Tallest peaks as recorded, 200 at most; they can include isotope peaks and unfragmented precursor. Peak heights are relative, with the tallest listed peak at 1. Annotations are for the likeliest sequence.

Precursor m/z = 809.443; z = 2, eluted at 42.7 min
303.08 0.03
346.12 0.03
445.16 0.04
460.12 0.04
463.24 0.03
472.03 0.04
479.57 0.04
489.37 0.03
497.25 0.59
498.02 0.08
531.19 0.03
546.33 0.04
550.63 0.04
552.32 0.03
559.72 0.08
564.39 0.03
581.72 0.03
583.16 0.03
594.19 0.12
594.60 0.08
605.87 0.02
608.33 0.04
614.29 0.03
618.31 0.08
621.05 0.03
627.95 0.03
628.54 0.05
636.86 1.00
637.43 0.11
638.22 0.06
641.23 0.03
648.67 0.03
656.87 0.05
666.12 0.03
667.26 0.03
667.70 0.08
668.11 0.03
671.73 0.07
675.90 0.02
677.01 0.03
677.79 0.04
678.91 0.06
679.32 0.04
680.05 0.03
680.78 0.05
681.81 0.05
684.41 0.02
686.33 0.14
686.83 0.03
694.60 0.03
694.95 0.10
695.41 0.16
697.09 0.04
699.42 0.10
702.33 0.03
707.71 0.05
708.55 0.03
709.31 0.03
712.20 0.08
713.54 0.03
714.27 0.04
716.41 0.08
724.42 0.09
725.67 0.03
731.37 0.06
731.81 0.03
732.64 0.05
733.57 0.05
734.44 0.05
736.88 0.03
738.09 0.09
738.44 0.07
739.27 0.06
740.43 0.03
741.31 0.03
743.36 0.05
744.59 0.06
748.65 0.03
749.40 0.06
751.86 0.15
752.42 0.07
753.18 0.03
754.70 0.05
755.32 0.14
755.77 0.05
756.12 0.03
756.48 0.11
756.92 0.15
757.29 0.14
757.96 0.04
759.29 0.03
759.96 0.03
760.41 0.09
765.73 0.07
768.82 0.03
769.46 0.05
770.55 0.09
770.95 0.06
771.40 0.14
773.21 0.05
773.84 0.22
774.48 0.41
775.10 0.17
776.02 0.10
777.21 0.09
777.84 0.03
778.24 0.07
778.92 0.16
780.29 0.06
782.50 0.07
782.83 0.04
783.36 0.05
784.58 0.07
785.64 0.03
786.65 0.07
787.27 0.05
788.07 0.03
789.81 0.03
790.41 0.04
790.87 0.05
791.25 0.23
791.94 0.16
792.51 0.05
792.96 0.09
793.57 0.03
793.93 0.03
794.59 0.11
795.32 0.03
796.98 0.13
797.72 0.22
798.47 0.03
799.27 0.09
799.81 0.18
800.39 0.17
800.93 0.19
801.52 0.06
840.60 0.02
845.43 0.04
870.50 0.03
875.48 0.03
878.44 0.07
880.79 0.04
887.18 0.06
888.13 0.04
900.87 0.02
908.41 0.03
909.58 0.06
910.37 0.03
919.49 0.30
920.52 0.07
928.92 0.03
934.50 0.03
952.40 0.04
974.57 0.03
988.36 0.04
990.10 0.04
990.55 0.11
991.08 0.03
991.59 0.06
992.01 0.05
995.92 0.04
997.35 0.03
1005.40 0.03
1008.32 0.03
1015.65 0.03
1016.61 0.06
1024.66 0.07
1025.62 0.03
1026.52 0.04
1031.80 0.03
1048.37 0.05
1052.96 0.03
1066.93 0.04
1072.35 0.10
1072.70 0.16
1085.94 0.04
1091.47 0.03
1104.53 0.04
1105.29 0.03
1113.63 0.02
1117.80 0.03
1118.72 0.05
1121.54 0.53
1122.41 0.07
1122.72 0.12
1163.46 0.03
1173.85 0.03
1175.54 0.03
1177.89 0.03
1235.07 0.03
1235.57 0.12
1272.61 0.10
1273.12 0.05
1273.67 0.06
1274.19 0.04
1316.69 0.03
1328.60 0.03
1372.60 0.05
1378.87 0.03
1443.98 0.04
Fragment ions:
303.08,y3
346.12,b3
594.19,y5
636.86,y12^2
686.33,y13^2
699.42,b7
800.39,prec-18^2
909.58,b9
919.49,y8
920.52,y8 13C
990.55,y9
1024.66,b10
1025.62,b10 13C
1272.61,y12
Rank 1: VFVPGKAPIDYQGAR - 0.99
Chemical formula: C75H116N20O20
Theoretical neutral mass: 1616.8675 Da
Bonds covered: 7 of 14
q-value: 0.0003
Protein's organism: Arabidopsis thaliana

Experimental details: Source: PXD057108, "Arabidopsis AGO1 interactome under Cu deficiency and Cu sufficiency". The sample was taken from Arabidopsis thaliana. Sample conditions: strain: Col-0; material: seedlings; time: 12 days growth; extract: Strep-Tactin affinity purification of TST-AGO1 complexes. Cleaved with trypsin. Instrument = Orbitrap Fusion; fragmentation = CID. Fragment tolerance: 0.5 m/z.